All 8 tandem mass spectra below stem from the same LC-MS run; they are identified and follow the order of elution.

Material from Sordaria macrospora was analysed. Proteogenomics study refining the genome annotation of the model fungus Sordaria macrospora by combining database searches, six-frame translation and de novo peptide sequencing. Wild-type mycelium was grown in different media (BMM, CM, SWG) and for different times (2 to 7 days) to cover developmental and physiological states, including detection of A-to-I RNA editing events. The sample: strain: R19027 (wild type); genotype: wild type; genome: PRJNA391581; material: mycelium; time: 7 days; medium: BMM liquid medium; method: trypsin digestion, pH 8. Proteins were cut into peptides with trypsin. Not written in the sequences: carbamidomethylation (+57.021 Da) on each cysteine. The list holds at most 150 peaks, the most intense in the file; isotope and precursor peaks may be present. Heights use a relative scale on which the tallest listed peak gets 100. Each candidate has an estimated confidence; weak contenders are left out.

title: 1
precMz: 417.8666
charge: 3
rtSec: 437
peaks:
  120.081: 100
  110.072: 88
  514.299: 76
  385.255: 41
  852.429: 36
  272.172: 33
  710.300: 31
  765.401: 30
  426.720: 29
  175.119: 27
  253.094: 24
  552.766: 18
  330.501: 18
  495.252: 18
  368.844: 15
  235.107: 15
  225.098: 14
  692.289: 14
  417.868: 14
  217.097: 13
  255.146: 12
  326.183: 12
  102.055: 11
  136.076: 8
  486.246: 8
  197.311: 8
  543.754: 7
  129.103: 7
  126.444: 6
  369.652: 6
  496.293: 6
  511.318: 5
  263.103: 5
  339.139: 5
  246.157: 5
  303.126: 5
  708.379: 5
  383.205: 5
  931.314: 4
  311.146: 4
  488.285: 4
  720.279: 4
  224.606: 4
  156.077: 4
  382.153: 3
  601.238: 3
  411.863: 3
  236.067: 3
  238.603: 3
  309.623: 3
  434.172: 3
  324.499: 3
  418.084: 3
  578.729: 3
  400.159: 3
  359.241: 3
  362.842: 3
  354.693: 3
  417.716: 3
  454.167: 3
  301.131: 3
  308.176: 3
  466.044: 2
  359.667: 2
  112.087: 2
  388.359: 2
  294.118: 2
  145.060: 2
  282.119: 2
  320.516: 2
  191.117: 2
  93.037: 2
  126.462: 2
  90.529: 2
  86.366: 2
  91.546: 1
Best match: FDHSGGHELPR
Estimated probability: 99%
Also possible: nothing close
Elemental formula: C54H78N18O17
Matched intensity: 80%
Fragment ions: 102.055 [immonium E]; 110.072 [immonium H]; 112.087 [immonium R-NH3]; 120.081 [immonium F]; 145.060 [int(SG)]; 175.119 [y1]; 225.098 [int(HS)]; 235.107 [a2]; 253.094 [int(DH)]; 255.146 [y2-NH3]; 263.103 [b2]; 272.172 [y2]; 282.119 [int(HSG)]; 326.183 [y5++]; 330.501 [y9+++]; 339.139 [int(HSGG)]; 354.693 [y6++]; 368.844 [y10+++]; 369.652 [b7++]; 382.153 [b3-H2O]; 383.205 [y7++]; 385.255 [y3]; 400.159 [b3]; 411.863 [parent-H2O+++]; 417.868 [parent+++]; 426.720 [y8++]; 434.172 [b8++]; 486.246 [y9-H2O++]; 495.252 [y9++]; 496.293 [y4-H2O]; 514.299 [y4]; 543.754 [y10-H2O++]; 552.766 [y10++]; 601.238 [b6]; 708.379 [y6]; 720.279 [b7-H2O]; 765.401 [y7]; 852.429 [y8]

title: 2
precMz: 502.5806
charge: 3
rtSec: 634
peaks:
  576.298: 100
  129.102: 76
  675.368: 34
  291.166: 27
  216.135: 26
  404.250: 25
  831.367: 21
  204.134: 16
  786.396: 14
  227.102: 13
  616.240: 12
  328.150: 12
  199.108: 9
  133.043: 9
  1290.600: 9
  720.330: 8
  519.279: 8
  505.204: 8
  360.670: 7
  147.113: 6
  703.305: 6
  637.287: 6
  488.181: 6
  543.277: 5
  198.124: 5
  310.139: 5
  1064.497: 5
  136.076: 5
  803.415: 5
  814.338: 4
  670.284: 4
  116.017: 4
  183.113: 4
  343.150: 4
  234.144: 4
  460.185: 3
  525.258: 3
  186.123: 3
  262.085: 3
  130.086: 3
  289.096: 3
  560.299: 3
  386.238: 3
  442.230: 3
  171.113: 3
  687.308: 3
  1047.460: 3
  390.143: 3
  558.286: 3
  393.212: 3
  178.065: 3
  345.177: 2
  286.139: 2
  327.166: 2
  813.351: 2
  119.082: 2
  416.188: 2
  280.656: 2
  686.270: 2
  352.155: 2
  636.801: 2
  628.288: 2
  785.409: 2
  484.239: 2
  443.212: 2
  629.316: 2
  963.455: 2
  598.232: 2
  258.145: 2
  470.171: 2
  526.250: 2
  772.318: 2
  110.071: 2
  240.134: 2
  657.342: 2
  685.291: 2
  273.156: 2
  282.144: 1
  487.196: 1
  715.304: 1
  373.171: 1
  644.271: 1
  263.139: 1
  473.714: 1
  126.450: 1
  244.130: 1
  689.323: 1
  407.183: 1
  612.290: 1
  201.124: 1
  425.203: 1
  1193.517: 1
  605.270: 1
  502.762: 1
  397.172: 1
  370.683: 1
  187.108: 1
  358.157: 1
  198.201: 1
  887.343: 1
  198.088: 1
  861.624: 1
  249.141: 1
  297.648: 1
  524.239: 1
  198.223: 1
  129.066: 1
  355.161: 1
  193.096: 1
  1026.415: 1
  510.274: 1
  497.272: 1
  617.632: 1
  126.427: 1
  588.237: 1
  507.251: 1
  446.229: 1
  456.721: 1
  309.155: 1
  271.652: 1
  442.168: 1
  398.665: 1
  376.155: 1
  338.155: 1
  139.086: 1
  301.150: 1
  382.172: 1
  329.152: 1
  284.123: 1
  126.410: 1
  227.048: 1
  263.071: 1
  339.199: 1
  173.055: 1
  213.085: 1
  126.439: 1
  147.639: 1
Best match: SKPETCQVGDLSGK
Estimated probability: 98%
Also possible: nothing close
Elemental formula: C61H104N18O24S
Matched intensity: 80%
Fragment ions: 129.102 [y1-H2O]; 130.086 [y1-NH3]; 133.043 [immonium C(cam)]; 147.113 [y1]; 173.055 [int(GD)]; 183.113 [int(LS-H2O)]; 186.123 [y2-H2O]; 187.108 [y2-NH3]; 198.124 [b2-H2O]; 199.108 [b2-NH3]; 201.124 [int(LS)]; 204.134 [y2]; 216.135 [b2]; 227.102 [int(PE)]; 240.134 [int(LSG-H2O)]; 258.145 [int(LSG)]; 262.085 [int(TC)]; 263.139 [b5-H2O++]; 273.156 [y3-H2O]; 286.139 [int(GDL)]; 289.096 [int(CQ)]; 291.166 [y3]; 310.139 [int(PET-H2O)]; 328.150 [int(PET)]; 329.152 [int(PET) iso1]; 343.150 [b6-H2O++]; 352.155 [b6++]; 373.171 [int(GDLS)]; 386.238 [y4-H2O]; 390.143 [int(TCQ)]; 393.212 [y8-H2O++]; 404.250 [y4]; 407.183 [b7-H2O++]; 416.188 [b7++]; 425.203 [b4-NH3]; 442.230 [b4]; 473.714 [y9-NH3++]; 488.181 [int(PETC)]; 519.279 [y5]; 524.239 [y10-NH3++]; 526.250 [b5-NH3]; 543.277 [b5]; 558.286 [y6-H2O]; 576.298 [y6]; 616.240 [int(PETCQ)]; 636.801 [y12-H2O++]; 637.287 [y12-NH3++]; 675.368 [y7]; 685.291 [b6-H2O]; 703.305 [b6]; 715.304 [int(PETCQV)]; 785.409 [y8-H2O]; 786.396 [y8-NH3]; 813.351 [b7-H2O]; 814.338 [b7-NH3]; 831.367 [b7]; 963.455 [y9]; 1064.497 [y10]; 1290.600 [y12]

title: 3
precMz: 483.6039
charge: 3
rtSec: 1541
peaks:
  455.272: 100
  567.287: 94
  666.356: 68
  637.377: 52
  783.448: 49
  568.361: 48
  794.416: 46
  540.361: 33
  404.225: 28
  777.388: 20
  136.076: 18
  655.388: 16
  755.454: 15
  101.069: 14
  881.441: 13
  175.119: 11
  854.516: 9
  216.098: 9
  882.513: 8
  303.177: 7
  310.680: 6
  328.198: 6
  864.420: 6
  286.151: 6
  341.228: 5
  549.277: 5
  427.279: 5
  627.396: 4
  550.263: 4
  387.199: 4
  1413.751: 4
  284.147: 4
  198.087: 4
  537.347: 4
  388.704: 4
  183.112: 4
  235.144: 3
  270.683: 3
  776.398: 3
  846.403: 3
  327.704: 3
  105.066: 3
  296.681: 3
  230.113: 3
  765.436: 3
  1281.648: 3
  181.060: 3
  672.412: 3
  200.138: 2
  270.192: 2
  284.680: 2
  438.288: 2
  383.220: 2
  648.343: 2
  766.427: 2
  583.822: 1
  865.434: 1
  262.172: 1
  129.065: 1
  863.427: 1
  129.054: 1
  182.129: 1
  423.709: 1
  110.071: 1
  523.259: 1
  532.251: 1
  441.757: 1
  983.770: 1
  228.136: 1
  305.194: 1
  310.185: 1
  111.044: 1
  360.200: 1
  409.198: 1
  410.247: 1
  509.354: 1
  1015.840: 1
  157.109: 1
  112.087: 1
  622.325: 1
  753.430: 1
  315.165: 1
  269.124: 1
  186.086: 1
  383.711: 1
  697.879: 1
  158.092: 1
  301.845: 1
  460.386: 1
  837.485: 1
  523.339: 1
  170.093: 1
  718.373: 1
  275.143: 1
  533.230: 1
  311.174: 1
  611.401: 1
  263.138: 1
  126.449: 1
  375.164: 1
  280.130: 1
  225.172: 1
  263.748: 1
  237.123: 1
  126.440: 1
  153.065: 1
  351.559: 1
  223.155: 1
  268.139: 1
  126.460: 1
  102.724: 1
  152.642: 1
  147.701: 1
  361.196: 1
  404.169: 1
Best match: RIANISQVYTQR
Estimated probability: 99%
Also possible: nothing close
Elemental formula: C62H105N21O19
Matched intensity: 90%
Fragment ions: 101.069 [immonium Q]; 112.087 [immonium R-NH3]; 136.076 [immonium Y]; 157.109 [y1-H2O]; 158.092 [y1-NH3]; 175.119 [y1]; 186.086 [int(AN)]; 198.087 [int(SQ-H2O)]; 200.138 [int(NI-CO)]; 216.098 [int(SQ)]; 228.136 [int(NI)]; 230.113 [int(TQ)]; 235.144 [int(VY-CO)]; 263.138 [int(VY)]; 270.192 [b2]; 275.143 [y4-H2O++]; 284.147 [y4++]; 284.680 [b5++]; 286.151 [y2-NH3]; 303.177 [y2]; 315.165 [int(NIS)]; 328.198 [b6++]; 341.228 [b3]; 383.220 [b7-H2O++]; 383.711 [b7-NH3++]; 387.199 [y3-NH3]; 388.704 [y6-H2O++]; 404.225 [y3]; 427.279 [a4]; 441.757 [b8++]; 455.272 [b4]; 540.361 [a5]; 549.277 [y4-H2O]; 550.263 [y4-NH3]; 567.287 [y4]; 568.361 [b5]; 627.396 [a6]; 637.377 [b6-H2O]; 648.343 [y5-H2O]; 655.388 [b6]; 666.356 [y5]; 755.454 [a7]; 765.436 [b7-H2O]; 766.427 [b7-NH3]; 776.398 [y6-H2O]; 777.388 [y6-NH3]; 783.448 [b7]; 794.416 [y6]; 854.516 [a8]; 863.427 [y7-H2O]; 864.420 [y7-NH3]; 881.441 [y7]; 882.513 [b8]

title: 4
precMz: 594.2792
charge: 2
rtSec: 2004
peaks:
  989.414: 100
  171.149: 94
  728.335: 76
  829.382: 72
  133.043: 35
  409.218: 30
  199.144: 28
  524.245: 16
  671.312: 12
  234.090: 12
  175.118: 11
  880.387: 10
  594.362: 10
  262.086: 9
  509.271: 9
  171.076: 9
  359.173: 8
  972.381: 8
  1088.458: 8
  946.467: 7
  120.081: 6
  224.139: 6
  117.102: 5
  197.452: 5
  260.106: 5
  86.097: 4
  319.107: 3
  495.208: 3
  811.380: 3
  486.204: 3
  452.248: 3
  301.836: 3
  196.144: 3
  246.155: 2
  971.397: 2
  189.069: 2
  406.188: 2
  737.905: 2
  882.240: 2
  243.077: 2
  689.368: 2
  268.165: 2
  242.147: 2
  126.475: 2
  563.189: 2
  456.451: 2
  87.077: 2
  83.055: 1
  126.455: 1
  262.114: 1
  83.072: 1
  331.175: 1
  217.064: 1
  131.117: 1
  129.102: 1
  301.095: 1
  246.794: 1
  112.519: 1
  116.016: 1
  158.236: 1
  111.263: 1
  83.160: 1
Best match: VVCTGFDYAR
Estimated probability: 99%
Also possible: nothing close
Elemental formula: C52H78N14O16S
Matched intensity: 81%
Fragment ions: 120.081 [immonium F]; 133.043 [immonium C(cam)]; 171.149 [a2]; 175.118 [y1]; 199.144 [b2]; 234.090 [int(CT-CO)]; 246.155 [y2]; 260.106 [int(VC)]; 262.086 [int(CT)]; 301.095 [int(CTG-H2O)]; 319.107 [int(CTG)]; 359.173 [b3]; 406.188 [y7-H2O++]; 409.218 [y3]; 486.204 [y8-H2O++]; 495.208 [y8++]; 524.245 [y4]; 671.312 [y5]; 728.335 [y6]; 829.382 [y7]; 971.397 [y8-H2O]; 972.381 [y8-NH3]; 989.414 [y8]

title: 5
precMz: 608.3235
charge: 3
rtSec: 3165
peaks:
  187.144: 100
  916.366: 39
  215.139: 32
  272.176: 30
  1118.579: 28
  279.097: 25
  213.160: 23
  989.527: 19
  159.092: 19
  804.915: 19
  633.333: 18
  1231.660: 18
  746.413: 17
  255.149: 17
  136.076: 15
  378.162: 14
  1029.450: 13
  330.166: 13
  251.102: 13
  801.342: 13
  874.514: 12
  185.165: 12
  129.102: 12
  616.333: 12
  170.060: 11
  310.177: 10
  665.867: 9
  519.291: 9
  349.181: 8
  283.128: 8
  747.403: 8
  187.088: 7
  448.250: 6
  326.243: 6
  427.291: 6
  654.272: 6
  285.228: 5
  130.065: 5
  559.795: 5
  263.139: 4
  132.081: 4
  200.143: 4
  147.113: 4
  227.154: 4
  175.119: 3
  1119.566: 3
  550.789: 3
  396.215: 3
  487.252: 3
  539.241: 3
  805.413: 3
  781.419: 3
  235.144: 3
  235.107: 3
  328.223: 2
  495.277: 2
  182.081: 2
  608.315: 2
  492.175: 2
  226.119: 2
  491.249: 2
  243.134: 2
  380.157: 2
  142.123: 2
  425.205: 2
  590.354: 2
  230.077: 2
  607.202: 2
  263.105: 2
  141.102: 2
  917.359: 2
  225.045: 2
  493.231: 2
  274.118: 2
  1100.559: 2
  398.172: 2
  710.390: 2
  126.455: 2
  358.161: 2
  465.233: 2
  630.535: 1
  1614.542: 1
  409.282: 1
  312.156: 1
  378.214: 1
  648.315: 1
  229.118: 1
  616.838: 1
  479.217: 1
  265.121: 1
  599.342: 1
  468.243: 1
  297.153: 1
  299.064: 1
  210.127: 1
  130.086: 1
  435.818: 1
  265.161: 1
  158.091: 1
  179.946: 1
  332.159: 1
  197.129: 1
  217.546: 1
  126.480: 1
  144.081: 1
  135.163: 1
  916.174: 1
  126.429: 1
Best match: TIDYVIEDKLNAVSSR
Estimated probability: 99%
Also possible: nothing close
Elemental formula: C79H131N21O28
Matched intensity: 60%
Fragment ions: 136.076 [immonium Y]; 158.091 [y1-NH3]; 175.119 [y1]; 185.165 [int(VI-CO)]; 187.144 [a2]; 197.129 [b2-H2O]; 213.160 [int(VI)]; 215.139 [b2]; 229.118 [int(ID)]; 235.144 [int(YV-CO)]; 243.134 [int(IE)]; 251.102 [int(DY-CO)]; 263.139 [int(YV)]; 279.097 [int(DY)]; 312.156 [b3-H2O]; 330.166 [b3]; 332.159 [y3-NH3]; 349.181 [y3]; 358.161 [int(IED)]; 448.250 [y4]; 465.233 [a4]; 491.249 [int(IDYV)]; 493.231 [b4]; 495.277 [y9++]; 519.291 [y5]; 550.789 [y10-H2O++]; 559.795 [y10++]; 616.333 [y11++]; 616.838 [y11++ iso1]; 633.333 [y6]; 665.867 [y12++]; 746.413 [y7]; 747.403 [y13++]; 781.419 [b14++]; 804.915 [y14++]; 805.413 [y14++ iso1]; 874.514 [y8]; 989.527 [y9]; 1100.559 [y10-H2O]; 1118.579 [y10]; 1231.660 [y11]

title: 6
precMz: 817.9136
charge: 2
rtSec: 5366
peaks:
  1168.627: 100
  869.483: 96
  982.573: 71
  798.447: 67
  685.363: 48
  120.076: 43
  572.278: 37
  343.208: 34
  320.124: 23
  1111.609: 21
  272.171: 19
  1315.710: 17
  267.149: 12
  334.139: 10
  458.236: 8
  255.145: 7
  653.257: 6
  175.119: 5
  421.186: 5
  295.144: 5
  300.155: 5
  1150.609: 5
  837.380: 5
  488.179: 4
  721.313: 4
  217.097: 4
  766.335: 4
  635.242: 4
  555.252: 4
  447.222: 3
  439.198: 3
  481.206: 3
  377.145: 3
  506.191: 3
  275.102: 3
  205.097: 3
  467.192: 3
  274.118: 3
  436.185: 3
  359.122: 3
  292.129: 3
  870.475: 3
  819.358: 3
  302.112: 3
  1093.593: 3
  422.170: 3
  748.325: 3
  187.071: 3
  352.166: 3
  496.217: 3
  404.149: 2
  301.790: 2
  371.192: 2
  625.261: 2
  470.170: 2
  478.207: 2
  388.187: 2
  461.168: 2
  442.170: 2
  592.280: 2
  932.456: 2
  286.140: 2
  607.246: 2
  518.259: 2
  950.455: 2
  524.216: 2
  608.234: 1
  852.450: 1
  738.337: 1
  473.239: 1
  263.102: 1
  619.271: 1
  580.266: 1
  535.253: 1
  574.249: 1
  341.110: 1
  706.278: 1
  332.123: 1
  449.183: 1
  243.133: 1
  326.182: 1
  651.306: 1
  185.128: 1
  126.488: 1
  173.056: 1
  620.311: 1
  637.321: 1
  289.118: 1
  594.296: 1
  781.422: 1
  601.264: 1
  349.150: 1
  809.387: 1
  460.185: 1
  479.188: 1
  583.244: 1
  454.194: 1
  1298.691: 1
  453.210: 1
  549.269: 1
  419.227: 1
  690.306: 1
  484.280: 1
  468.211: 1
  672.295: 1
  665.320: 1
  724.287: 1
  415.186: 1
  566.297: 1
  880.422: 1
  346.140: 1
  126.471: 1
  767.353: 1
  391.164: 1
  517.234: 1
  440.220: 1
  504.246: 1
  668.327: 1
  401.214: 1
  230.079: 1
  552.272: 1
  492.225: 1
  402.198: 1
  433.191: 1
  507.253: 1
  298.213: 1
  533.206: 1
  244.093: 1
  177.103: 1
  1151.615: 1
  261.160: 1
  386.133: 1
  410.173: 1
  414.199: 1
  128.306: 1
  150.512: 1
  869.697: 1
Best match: GDFFGELALLNDAPR
Estimated probability: 99%
Also possible: nothing close
Elemental formula: C74H111N19O23
Matched intensity: 79%
Fragment ions: 173.056 [b2]; 175.119 [y1]; 177.103 [int(FG-CO)]; 185.128 [int(LA)]; 187.071 [int(GE)]; 205.097 [int(FG)]; 230.079 [int(ND)]; 243.133 [int(EL)]; 255.145 [y2-NH3]; 263.102 [int(DF)]; 267.149 [int(FF-CO)]; 272.171 [y2]; 292.129 [a3]; 295.144 [int(FF)]; 298.213 [int(LAL)]; 300.155 [int(GEL)]; 302.112 [b3-H2O]; 320.124 [b3]; 326.182 [y3-NH3]; 343.208 [y3]; 352.166 [int(FFG)]; 371.192 [int(GELA)]; 410.173 [int(DFF)]; 414.199 [int(LNDA)]; 439.198 [a4]; 447.222 [int(FGEL)]; 449.183 [b4-H2O]; 458.236 [y4]; 467.192 [b4]; 481.206 [int(FFGE)]; 496.217 [a5]; 524.216 [b5]; 555.252 [y5-NH3]; 572.278 [y5]; 625.261 [a6]; 635.242 [b6-H2O]; 653.257 [b6]; 685.363 [y6]; 748.325 [b7-H2O]; 766.335 [b7]; 781.422 [y7-NH3]; 798.447 [y7]; 809.387 [a8]; 837.380 [b8]; 852.450 [y8-NH3]; 869.483 [y8]; 932.456 [b9-H2O]; 950.455 [b9]; 982.573 [y9]; 1093.593 [y10-H2O]; 1111.609 [y10]; 1168.627 [y11]; 1315.710 [y12]
Apparently also in the isolation window: AFDAVEGAVGGKPVWVTETGWPYIGQTWDK (4+, m/z 816.91): 334.139 [b3]; 504.246 [b5]; 549.269 [y4]; 690.306 [b7]

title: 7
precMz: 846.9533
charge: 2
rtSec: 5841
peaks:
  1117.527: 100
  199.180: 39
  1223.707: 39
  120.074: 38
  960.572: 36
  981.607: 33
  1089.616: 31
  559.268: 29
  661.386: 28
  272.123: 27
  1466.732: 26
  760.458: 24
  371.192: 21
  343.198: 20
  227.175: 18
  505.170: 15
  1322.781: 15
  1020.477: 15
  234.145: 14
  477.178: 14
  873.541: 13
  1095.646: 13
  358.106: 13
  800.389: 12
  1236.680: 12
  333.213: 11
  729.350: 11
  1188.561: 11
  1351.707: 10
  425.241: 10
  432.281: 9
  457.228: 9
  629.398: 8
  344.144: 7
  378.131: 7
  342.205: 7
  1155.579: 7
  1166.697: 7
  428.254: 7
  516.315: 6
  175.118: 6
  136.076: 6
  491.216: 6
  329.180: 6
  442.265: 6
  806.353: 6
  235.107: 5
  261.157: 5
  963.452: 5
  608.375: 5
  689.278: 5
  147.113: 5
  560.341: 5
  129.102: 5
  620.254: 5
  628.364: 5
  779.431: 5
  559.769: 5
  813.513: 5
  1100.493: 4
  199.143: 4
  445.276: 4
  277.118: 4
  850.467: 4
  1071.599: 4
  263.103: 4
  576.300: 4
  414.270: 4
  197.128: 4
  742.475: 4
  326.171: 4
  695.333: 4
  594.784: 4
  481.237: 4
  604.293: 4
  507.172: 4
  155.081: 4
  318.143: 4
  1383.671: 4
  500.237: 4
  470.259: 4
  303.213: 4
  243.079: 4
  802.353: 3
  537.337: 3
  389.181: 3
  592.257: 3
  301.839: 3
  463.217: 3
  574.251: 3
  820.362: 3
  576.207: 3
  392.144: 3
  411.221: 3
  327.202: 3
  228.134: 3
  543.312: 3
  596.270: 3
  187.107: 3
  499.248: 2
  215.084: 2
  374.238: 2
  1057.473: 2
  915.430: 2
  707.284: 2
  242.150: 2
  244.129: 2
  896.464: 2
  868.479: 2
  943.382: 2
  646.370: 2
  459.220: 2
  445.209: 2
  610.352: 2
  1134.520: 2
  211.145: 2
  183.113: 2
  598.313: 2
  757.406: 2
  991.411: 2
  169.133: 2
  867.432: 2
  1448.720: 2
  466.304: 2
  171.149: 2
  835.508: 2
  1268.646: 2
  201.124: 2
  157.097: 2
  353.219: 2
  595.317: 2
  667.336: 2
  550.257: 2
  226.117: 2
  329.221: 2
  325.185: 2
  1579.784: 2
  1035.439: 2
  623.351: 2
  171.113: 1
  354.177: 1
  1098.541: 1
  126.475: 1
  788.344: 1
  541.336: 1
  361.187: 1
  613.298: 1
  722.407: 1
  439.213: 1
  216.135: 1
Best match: LLDDFESLVTQVVSK
Estimated probability: 99%
Also possible: nothing close
Elemental formula: C76H125N17O26
Matched intensity: 34%
Fragment ions: 129.102 [y1-H2O]; 147.113 [y1]; 199.180 [a2]; 216.135 [y2-H2O]; 227.175 [b2]; 234.145 [y2]; 327.202 [int(QVV)]; 329.180 [int(VTQ)]; 333.213 [y3]; 342.205 [b3]; 344.144 [int(LDD)]; 378.131 [int(DDF)]; 392.144 [int(DFE)]; 414.270 [y4-H2O]; 432.281 [y4]; 439.213 [b4-H2O]; 442.265 [int(LVTQ)]; 457.228 [b4]; 491.216 [int(LDDF)]; 507.172 [int(DDFE)]; 543.312 [y5-NH3]; 560.341 [y5]; 576.300 [a5]; 604.293 [b5]; 661.386 [y6]; 760.458 [y7]; 802.353 [b7-H2O]; 820.362 [b7]; 873.541 [y8]; 960.572 [y9]; 1071.599 [y10-H2O]; 1089.616 [y10]; 1236.680 [y11]; 1351.707 [y12]; 1448.720 [y13-H2O]; 1466.732 [y13]
Apparently also in the isolation window: VGDVVGANPAAILAALNK (2+, m/z 846.99): 157.097 [b2]; 261.157 [y2]; 272.123 [b3]; 371.192 [b4]; 374.238 [y3]; 445.276 [y4]; 470.259 [b5]; 516.315 [y5]; 629.398 [y6]; 813.513 [y8]; 981.607 [y10]; 1095.646 [y11]; 1223.707 [y13]; 1322.781 [y14]

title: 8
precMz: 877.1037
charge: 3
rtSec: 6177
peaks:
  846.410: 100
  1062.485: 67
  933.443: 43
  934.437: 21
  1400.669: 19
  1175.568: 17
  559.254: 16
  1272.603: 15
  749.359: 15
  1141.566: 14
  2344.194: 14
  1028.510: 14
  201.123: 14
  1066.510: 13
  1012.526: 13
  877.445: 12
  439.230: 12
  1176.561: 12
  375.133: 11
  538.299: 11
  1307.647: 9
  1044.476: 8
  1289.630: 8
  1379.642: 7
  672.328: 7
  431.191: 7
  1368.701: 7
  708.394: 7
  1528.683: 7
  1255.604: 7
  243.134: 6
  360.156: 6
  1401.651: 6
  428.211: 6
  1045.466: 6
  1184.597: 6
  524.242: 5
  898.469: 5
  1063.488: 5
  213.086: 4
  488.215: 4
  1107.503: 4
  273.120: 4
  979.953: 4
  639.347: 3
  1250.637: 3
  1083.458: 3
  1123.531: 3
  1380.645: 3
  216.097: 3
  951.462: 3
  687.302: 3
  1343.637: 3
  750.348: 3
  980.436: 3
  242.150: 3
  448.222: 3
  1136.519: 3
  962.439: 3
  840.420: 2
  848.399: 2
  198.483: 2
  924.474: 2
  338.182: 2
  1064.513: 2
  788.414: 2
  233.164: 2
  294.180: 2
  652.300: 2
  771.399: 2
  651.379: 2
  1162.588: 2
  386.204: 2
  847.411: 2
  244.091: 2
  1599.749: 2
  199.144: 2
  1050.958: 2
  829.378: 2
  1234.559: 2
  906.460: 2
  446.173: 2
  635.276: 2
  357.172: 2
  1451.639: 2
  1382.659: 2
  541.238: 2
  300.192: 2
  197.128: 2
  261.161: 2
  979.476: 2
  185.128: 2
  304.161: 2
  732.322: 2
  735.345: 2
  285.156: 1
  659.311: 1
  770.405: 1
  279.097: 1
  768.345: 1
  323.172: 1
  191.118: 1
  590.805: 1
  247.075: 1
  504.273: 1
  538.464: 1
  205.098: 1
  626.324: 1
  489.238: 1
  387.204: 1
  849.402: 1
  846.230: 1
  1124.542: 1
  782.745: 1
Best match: TVVGFNGLYDLAGFIESPPQGYER
Estimated probability: 99%
Also possible: nothing close
Elemental formula: C121H177N29O37
Matched intensity: 51%
Fragment ions: 185.128 [int(LA)]; 199.144 [int(VV)]; 201.123 [b2]; 205.098 [int(GF)]; 233.164 [int(FI-CO)]; 242.150 [int(LAG)]; 243.134 [int(IE)]; 261.161 [int(FI)]; 279.097 [int(YD)]; 285.156 [int(NGL)]; 300.192 [b3]; 304.161 [y2]; 323.172 [int(PPQ)]; 504.273 [b5]; 524.242 [y4]; 635.276 [y5-NH3]; 652.300 [y5]; 732.322 [y6-NH3]; 749.359 [y6]; 770.405 [b8-H2O]; 771.399 [b8-NH3]; 788.414 [b8]; 829.378 [y7-NH3]; 846.410 [y7]; 847.411 [y7 iso1]; 933.443 [y8]; 1044.476 [y9-H2O]; 1045.466 [y9-NH3]; 1062.485 [y9]; 1063.488 [y9 iso1]; 1066.510 [b10]; 1162.588 [b11-NH3]; 1175.568 [y10]; 1250.637 [b12]; 1255.604 [y23-H2O++]; 1289.630 [b13-H2O]; 1307.647 [b13]; 1379.642 [y12]; 1380.645 [y12 iso1]